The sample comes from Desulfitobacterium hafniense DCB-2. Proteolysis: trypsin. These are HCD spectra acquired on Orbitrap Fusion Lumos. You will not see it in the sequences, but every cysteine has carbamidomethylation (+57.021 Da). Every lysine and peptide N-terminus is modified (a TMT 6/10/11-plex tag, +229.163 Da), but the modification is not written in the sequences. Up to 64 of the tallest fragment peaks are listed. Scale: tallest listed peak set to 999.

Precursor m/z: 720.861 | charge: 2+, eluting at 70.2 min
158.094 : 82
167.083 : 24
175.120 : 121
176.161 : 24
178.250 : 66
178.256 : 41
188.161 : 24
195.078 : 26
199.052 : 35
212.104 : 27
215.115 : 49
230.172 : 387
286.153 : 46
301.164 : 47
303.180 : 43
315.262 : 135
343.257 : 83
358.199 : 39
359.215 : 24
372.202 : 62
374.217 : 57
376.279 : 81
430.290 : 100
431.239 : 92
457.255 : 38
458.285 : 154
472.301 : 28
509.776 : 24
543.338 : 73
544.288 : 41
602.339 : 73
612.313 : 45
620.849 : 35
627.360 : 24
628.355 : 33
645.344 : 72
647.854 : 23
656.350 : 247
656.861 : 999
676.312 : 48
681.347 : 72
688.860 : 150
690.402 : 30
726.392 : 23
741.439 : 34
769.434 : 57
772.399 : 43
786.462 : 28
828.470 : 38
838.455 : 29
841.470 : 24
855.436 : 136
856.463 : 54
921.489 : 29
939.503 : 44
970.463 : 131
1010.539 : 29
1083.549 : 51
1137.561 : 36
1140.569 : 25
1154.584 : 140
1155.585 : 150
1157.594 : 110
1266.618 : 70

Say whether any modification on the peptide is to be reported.
Yes. Mods: oxidation on M3 and oxidation on M7.

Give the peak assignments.
175.120 → y1 +R
303.180 → y3 +AG
374.217 → y4 +A
343.257 → b1 +I
458.285 → b2 +D
158.094 → y1-NH3
215.115 → y2-NH3
286.153 → y3-NH3
457.255 → y5-CH4SO
544.288 → y6-CH4SO
772.399 → y8-CH4SO
656.350 → b4-CH4SO
769.434 → b5-CH4SO
856.463 → b6-CH4SO
315.262 → a1
430.290 → a2
688.860 → precursor-CH4SO 2+
230.172 → cleaved tag

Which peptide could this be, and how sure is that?
IDM(ox)DISM(ox)AAGR - firm, 99%

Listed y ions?
y1, y3 and y4.